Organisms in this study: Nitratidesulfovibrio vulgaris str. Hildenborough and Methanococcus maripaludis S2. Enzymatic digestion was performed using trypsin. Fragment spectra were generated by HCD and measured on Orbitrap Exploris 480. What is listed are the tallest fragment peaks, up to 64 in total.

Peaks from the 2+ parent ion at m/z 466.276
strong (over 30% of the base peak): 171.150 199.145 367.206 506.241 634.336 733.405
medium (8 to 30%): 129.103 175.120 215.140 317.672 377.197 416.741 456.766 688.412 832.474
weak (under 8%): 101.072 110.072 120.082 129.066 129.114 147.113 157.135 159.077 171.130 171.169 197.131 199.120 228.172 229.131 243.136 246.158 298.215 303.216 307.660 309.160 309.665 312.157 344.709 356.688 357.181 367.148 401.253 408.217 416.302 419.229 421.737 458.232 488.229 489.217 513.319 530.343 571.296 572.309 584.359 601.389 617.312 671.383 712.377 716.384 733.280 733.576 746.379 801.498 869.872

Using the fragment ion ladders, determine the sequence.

Precursor (2+) at m/z 466.276: neutral mass 930.537 Da.

Here is the y series, read from the C-terminus and starting from water plus a proton (19.018):
y1 175.120: +156.102 = R
y2 246.158: +71.038 = A
y3 377.197: +131.039 = M
y4 506.241: +129.044 = E
y5 634.336: +128.095 = K
y6 733.405: +99.069 = V
y7 832.474: +99.069 = V
Delta (MH+ - last y): 99.07 = V

b ladder, starting at 1.007 for a proton, read from the N-terminus:
b2 199.145: +198.138 = tentatively V + V
b3 298.215: +99.070 = V

With a calculated mass of 930.532 Da, VVVKEMAR is the matched peptide.

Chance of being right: 99%
Explained peaks:
mz,ion
175.12,y1
246.16,y2
377.20,y3
506.24,y4
634.34,y5
317.67,y5(2+)
733.41,y6
367.21,y6(2+)
832.47,y7
416.74,y7(2+)
199.15,b2
298.22,b3
229.13,y2-NH3
488.23,y4-H2O
489.22,y4-NH3
617.31,y5-NH3
309.16,y5-NH3(2+)
716.38,y6-NH3
171.15,a2
228.17,int VK
129.11,R immonium